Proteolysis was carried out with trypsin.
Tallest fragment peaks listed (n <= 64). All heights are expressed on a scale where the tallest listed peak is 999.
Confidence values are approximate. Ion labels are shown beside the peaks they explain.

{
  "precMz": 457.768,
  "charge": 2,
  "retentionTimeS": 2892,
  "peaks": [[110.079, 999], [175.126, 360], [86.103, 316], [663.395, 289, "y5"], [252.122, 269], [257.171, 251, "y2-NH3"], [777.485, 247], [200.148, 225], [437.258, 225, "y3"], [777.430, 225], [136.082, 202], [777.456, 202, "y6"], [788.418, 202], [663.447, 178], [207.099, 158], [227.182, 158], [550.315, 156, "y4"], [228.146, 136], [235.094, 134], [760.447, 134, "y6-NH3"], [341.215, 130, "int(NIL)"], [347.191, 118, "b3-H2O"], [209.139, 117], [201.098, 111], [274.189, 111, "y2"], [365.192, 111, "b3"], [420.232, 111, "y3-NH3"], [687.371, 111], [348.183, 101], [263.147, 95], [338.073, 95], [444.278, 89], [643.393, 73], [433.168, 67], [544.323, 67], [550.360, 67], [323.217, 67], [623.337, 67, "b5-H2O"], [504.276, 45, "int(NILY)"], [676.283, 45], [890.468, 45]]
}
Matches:
1. HNILYVR | 0.99
Theoretical neutral mass: 913.5134 Da
Intensity explained: 28%
Bonds covered: 5 of 6
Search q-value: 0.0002
Order taken from the database: V6-R7